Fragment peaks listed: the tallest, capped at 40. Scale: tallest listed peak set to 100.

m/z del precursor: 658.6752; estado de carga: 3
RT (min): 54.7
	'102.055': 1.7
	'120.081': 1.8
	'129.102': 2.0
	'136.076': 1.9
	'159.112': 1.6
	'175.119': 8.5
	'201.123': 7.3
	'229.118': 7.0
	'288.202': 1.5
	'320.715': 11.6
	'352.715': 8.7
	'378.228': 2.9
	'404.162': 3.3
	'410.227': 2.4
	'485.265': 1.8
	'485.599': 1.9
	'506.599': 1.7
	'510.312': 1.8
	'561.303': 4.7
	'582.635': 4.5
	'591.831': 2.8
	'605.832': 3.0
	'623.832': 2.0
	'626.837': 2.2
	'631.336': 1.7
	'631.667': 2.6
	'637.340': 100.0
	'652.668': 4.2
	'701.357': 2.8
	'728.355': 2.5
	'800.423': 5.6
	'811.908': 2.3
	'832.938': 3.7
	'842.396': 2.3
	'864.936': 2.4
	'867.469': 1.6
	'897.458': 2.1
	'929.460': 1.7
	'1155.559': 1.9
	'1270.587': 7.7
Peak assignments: 102.06 (imm. E); 175.12 (y1+); 201.12 (a2+); 229.12 (b2+); 288.20 (y2+); 320.72 (y5-CH4SO++); 352.72 (y5++); 378.23 (y6-CH4SO++); 410.23 (y6++); 582.64 (y14+++); 591.83 (y10-CH4SO++); 623.83 (y10++); 637.34 (parent-CH4SO+++); 652.67 (parent-H2O+++); 728.36 (b6+); 842.40 (b7+); 864.94 (y14-NH3++); 929.46 (y15-NH3++); 1155.56 (b10+); 1270.59 (b11+)
Assignment: VEVERDNLAEDIM(+15.99)RLR
Probability correct: 90%
Modifications: oxidation on M13 | Elemental formula: C81H140N26O29S | Calculated monoisotopic mass: 1973.0000 Da | Explained intensity: 79% | Observed mass: 1973.004 Da

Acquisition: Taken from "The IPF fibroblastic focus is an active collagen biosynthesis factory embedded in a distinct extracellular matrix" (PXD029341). This one is from Homo sapiens. Conditions of this sample: material: lung tissue, laser capture microdissected; clinical group: non-fibrotic control. Digestion enzyme: trypsin. Mass spectrometer Q Exactive HF, fragmentation HCD.